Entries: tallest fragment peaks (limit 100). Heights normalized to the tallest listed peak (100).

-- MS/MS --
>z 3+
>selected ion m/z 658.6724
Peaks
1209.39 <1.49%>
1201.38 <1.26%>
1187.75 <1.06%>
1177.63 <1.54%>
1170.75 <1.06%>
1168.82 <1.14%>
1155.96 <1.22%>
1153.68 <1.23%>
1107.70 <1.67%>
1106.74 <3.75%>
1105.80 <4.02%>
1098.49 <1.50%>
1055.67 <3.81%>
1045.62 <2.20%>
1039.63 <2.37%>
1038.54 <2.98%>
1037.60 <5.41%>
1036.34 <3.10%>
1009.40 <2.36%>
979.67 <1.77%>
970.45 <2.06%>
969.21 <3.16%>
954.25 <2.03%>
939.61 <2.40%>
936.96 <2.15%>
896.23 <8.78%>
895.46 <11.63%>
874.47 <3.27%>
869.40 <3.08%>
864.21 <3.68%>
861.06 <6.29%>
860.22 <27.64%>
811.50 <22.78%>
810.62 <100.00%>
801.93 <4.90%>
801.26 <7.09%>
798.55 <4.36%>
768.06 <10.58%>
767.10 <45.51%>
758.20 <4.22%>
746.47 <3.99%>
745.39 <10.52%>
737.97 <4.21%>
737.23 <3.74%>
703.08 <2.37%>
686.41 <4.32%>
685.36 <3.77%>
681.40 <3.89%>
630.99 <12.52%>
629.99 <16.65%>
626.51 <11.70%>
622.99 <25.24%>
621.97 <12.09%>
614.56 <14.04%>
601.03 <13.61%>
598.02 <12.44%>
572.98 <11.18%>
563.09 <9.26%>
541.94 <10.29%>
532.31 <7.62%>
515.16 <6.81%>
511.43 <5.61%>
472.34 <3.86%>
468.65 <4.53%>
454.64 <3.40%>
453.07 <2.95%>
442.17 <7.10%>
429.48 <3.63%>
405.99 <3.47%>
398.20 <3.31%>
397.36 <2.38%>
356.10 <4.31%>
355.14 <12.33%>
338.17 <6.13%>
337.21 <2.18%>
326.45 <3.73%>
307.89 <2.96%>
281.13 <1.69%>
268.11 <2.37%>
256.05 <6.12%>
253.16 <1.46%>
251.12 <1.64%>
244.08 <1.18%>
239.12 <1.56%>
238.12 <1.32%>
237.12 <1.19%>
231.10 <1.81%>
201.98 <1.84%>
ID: SPAVSPNTDGIHISASHGVK (99%)
PTMs: none; Elemental formula: C84H136N26O29; Precursor mass error: -0.6 ppm; Share of listed intensity explained: 40%; Precursor neutral mass: 1972.995 Da
Peak annotations: b3 = 256.05 | b4-H2O = 337.21 | b4 = 355.14 | b4 13C = 356.10 | b5 = 442.17 | y19+++ = 629.99 | y7 = 685.36 | y15++ = 767.10 | y8 = 798.55 | y16++ = 810.62 | y17++ = 860.22 | b9 = 869.40 | y18++ = 895.46

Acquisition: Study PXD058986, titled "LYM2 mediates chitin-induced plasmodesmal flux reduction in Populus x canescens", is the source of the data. Origin (species): Populus tremula x Populus alba. Sample details: strain: INRA 717-1B4; material: leaf; extract: chitin bead affinity pull-down, SDS-PAGE gel slice in-gel tryptic digest. Peptides were generated by digestion with trypsin. The peptides were measured on LTQ Orbitrap Velos. The fragment scans are low resolution (about ±0.5 m/z).